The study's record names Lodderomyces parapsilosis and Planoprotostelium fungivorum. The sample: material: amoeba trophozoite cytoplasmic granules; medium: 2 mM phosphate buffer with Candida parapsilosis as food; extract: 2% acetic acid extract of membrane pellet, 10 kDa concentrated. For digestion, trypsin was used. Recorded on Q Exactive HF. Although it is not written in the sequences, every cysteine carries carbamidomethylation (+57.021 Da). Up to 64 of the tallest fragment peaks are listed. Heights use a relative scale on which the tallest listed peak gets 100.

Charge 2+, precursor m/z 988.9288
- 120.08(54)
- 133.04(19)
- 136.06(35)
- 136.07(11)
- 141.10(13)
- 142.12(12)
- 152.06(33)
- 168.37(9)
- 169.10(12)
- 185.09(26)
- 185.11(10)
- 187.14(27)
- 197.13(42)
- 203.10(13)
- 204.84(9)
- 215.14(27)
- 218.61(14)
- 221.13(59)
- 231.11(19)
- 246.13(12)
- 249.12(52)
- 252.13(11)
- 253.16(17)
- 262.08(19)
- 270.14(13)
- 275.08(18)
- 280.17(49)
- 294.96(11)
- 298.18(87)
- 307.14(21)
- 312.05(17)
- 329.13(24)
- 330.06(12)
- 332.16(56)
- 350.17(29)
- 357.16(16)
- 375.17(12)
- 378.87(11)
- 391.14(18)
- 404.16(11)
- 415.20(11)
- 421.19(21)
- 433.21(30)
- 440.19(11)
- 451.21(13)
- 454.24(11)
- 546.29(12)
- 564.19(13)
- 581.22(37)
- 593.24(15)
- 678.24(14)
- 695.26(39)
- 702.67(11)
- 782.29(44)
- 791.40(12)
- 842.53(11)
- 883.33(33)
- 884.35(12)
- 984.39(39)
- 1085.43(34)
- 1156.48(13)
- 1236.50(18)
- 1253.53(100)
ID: ITTFTCPATTTSNCNCK
Match confidence: 99%
Runners-up: n/a
Mods: only the fixed ones
Chemical formula: C79H129N23O30S3
Theoretical neutral mass: 1975.8438 Da
Precursor mass error: -0.4 ppm
Explained intensity: 71%
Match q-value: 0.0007
Protein's organism: Planoprotostelium fungivorum
Order not shown by the fragments: I1-T2, T3-C6, C16-K17
Assignments:
y2: 307.14
y3: 421.19
y4: 581.22
y5: 695.26
y6: 782.29
y7: 883.33
y8: 984.39
y9: 1085.43
y10: 1156.48
y11: 1253.53
b2: 215.14
y3-NH3: 404.16
y4-NH3: 564.19
y5-NH3: 678.24
y11-NH3: 1236.50
b2-H2O: 197.13
b3-H2O: 298.18
b5-H2O: 546.29
a2: 187.14
internal PA-CO: 141.10
internal PA: 169.10
internal TT-H2O: 185.09
internal TT: 203.10
internal TF-CO: 221.13
internal TF-H2O: 231.11
internal TF: 249.12
internal PAT-H2O: 252.13
internal TC: 262.08
internal PAT: 270.14
internal NC: 275.08
internal CPA: 329.13
internal TTF-H2O: 332.16
internal TTF: 350.17
imm(F): 120.08
imm(C(cam)): 133.04